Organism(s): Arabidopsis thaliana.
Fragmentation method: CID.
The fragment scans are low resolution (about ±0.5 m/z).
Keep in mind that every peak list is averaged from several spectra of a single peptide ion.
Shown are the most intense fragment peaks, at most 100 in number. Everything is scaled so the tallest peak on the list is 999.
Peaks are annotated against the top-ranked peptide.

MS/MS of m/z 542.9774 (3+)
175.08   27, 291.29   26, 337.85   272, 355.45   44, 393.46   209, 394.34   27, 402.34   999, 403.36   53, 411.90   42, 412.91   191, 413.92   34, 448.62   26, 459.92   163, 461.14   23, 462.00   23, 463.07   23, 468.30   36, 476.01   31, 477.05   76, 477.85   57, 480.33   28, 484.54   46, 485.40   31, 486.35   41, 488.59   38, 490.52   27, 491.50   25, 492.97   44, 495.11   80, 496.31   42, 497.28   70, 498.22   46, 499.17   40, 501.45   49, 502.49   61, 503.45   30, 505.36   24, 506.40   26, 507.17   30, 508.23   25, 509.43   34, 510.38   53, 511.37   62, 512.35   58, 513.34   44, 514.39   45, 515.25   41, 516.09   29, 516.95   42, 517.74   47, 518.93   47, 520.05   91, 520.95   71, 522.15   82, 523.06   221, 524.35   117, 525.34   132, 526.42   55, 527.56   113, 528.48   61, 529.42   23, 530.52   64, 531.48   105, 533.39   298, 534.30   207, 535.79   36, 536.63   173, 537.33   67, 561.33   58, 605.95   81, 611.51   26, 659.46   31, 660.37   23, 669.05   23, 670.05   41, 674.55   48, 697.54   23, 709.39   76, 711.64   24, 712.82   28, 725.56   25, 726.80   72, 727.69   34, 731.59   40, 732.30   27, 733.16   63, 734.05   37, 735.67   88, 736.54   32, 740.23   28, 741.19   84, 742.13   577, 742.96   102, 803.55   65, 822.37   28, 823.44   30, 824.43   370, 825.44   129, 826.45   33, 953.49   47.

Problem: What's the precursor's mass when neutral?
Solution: Result 1625.910 Da; calc: (m/z − 1.00728) × 3.

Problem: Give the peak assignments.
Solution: 175.08 (y1); 561.33 (y3); 674.55 (y4); 337.85 (y4++); 803.55 (y5); 402.34 (y5++); 459.92 (y6++); 524.35 (y7++); 605.95 (y8++); 709.39 (b3); 824.43 (b4); 412.91 (b4++); 953.49 (b5); 393.46 (y5-H2O++); 825.44 (b4 iso1)

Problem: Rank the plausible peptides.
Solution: [+144.1021]-K[+144.1021]YEDEINK[+144.1021]R (secure)

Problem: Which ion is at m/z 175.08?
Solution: The peak at m/z 175.08 is the ion y1, which here means the last residue (R), charge 1+.

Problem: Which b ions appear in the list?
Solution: b3, b4 and b5.